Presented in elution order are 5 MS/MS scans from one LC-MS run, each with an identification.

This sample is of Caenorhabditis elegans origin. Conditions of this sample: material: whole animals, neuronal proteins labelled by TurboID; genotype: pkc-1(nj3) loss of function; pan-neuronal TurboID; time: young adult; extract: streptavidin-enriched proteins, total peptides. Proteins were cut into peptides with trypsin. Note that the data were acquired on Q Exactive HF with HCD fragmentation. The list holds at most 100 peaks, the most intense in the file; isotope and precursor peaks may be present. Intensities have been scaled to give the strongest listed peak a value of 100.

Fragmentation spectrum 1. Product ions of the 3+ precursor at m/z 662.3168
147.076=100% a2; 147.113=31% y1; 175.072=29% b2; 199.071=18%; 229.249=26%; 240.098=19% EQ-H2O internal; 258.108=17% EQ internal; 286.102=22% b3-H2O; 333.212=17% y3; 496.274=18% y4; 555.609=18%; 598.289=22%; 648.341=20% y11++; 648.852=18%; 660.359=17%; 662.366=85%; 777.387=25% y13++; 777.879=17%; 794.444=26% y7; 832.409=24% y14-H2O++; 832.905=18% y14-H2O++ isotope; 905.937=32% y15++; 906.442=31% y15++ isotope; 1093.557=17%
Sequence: SSEQEEHINHANLYSVK
Est. probability: 0.90
Lower-ranked matches: none
Protein's organism: Caenorhabditis elegans
Residues the ladder does not order: E3-Q4, H7-H10, A11-L13, S15-V16

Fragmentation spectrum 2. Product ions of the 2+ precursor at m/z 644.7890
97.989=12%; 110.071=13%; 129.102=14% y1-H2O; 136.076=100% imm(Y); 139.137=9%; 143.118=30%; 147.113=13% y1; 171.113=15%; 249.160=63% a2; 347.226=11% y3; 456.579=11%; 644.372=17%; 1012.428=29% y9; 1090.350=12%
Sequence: LYGDC(cam)MAMVTK
Est. probability: 0.90
Lower-ranked matches: none
Protein's organism: Caenorhabditis elegans
Residues the ladder does not order: L1-Y2, G3-M8, V9-T10

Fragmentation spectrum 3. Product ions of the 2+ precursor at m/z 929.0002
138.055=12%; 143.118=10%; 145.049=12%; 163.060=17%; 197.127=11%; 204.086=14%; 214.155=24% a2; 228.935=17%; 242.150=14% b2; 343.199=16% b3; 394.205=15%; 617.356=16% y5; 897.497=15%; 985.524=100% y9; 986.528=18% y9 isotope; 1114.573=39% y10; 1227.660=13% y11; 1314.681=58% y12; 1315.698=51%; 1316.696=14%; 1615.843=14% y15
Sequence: QITSISIEPGVDIEVTR
Est. probability: 0.90
Lower-ranked matches: none
Protein's organism: Caenorhabditis elegans
Residues the ladder does not order: Q1-I2, S4-I5, P9-D12, I13-R17

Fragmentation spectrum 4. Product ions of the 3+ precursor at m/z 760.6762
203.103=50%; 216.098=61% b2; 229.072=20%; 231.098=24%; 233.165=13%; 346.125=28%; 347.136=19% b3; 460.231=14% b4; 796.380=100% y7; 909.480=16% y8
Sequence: SQMIQEDDYNFITSFENAK
Est. probability: 0.90
Lower-ranked matches: none
Protein's organism: Caenorhabditis elegans
Residues the ladder does not order: S1-Q2, Q5-F11, T13-K19

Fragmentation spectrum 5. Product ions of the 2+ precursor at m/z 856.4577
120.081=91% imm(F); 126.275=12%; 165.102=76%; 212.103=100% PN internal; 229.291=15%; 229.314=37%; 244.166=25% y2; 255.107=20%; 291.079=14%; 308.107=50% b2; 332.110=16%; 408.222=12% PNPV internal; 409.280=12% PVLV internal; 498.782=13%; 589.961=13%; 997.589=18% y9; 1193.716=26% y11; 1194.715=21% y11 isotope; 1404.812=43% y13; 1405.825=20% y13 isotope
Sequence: FC(cam)PNPVLVIIDAEPK
Est. probability: 0.90
Lower-ranked matches: none
Protein's organism: Caenorhabditis elegans
Residues the ladder does not order: F1-C2, P3-N4, P5-V6, L7-E13, P14-K15